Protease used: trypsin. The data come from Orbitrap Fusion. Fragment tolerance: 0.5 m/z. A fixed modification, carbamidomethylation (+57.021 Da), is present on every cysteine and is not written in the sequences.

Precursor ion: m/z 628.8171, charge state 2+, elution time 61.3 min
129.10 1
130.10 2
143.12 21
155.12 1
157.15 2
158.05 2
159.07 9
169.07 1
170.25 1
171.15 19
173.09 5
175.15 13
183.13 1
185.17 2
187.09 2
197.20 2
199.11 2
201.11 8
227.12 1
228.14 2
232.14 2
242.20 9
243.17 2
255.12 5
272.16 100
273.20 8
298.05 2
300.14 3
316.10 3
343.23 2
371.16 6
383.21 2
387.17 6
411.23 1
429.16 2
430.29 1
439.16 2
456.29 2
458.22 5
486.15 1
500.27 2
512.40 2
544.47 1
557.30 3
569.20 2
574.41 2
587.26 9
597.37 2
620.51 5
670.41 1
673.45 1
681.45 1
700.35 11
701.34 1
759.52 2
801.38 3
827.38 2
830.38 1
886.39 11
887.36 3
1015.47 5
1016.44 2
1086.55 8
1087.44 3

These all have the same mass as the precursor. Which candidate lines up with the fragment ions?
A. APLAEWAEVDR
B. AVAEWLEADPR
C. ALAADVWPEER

Chosen: B (AVAEWLEADPR).

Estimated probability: 0.99
Assigned peaks: 143.12 a2, 157.15 y1-H2O, 159.07 immonium W, 171.15 b2, 175.15 y1, 242.20 b3, 255.12 y2-NH3, 272.16 y2, 343.23 a4, 371.16 b4, 387.17 y3, 458.22 y4, 557.30 b5, 587.26 y5, 700.35 y6, 701.34 y6 isotope, 886.39 y7, 887.36 y7 isotope, 1015.47 y8, 1016.44 y8 isotope, 1086.55 y9, 1087.44 y9 isotope